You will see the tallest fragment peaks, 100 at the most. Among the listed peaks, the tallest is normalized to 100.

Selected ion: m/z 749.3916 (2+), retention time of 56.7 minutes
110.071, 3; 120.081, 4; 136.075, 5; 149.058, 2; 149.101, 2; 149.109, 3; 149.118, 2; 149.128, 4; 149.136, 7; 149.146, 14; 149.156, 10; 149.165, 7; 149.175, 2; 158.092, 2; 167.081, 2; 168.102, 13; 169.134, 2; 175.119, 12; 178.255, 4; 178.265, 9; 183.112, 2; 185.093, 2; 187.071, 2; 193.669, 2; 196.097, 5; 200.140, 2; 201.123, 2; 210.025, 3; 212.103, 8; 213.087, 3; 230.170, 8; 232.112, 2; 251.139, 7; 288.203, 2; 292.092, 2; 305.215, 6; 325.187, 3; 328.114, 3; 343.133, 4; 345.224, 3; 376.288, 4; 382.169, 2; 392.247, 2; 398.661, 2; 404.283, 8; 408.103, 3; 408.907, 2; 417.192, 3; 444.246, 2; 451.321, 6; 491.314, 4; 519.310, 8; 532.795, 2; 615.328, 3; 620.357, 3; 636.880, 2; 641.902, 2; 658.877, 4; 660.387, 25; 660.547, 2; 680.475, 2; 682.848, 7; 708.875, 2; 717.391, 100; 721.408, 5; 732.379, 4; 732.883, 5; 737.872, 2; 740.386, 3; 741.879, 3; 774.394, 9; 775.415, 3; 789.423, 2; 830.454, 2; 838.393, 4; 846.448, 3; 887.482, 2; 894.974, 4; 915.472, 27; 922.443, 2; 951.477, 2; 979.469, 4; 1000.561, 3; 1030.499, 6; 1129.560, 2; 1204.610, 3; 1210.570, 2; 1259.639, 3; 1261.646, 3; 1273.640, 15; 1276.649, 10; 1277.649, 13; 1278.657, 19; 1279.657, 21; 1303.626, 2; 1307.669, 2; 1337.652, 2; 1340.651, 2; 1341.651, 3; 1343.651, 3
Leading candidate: (+304.21)-VDGM(+15.99)DILC(+57.02)VR (prob. 0.90)
PTMs: a TMTpro tag on the N-terminus, oxidation on M4 and carbamidomethylation on C8; Chemical formula: C56[13C]7H109N15[15N]2O20S2; Bond coverage: 7 of 9; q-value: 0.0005; Protein match: Pyruvate dehydrogenase E1 component subunit alpha, somatic form, mitochondrial (Pdha1, P35486); Organism: Mus musculus; Neutral mass: 1496.769 Da; Order taken from the database: L7-V9
Fragment ions:
ion	m/z
p-CH4SO++	717.391
y8-CH4SO	915.472
y5	660.387
y1	175.119
b5-CH4SO	774.394
b1	404.283
b2	519.310
intact tag	305.215
y9-CH4SO	1030.499
a1	376.288
b5	838.393
a2	491.314
y8	979.469
p-H2O++	740.386
y3-NH3	417.192
y6	775.415
b7-CH4SO	1000.561
b6-CH4SO	887.482
b6	951.477
y7	922.443
y1-NH3	158.092

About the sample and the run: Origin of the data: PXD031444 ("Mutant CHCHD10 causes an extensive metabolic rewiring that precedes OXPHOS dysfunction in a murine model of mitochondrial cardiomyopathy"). Taxon: Mus musculus. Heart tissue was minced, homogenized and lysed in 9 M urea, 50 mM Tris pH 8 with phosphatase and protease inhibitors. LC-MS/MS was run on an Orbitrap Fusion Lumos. Sample details: material: heart. Proteolysis was carried out with trypsin. MS2 spectra: HCD, acquired on Orbitrap Fusion Lumos.